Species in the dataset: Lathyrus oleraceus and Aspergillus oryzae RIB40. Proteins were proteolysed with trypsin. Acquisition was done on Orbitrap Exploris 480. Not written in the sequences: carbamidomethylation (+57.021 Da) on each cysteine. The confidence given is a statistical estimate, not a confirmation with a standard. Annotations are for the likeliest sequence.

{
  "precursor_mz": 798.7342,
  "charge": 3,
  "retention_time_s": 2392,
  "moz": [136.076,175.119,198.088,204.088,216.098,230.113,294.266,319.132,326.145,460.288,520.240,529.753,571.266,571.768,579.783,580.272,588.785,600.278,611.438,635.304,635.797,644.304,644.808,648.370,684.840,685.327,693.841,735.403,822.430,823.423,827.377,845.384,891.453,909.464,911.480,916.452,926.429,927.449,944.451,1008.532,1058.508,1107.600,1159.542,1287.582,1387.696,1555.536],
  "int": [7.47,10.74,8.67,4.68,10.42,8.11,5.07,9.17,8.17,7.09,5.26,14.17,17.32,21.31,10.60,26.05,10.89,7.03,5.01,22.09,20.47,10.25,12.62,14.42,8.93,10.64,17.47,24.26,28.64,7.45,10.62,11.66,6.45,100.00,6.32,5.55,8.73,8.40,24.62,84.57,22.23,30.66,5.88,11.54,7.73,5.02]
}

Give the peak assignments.
- 136.08: imm Y
- 175.12: y_1
- 198.09: int. NT-H2O
- 216.10: int. NT
- 230.11: int. TQ
- 460.29: y_4
- 529.75: b_10++
- 571.27: b_11-H2O++
- 571.77: b_11-NH3++
- 580.27: b_11++
- 600.28: b_5
- 635.30: b_12-H2O++
- 635.80: b_12-NH3++
- 644.30: b_12++
- 644.81: b_12++ iso1
- 648.37: y_6
- 684.84: b_13-H2O++
- 685.33: b_13-NH3++
- 693.84: b_13++
- 735.40: y_7
- 822.43: y_8
- 827.38: b_8-H2O
- 845.38: b_8
- 891.45: y_9-H2O
- 909.46: y_9
- 916.45: a_9
- 926.43: b_9-H2O
- 944.45: b_9
- 1008.53: y_10
- 1058.51: b_10
- 1107.60: y_11
- 1159.54: b_11
- 1287.58: b_12

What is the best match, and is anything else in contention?
YLAHDGSTVNTQVVSSSSTTALR (99%)

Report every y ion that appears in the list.
y1, y4, y6, y7, y8, y9, y10 and y11.

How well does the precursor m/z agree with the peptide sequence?
Theoretical m/z 798.7347; mass error -0.6 ppm.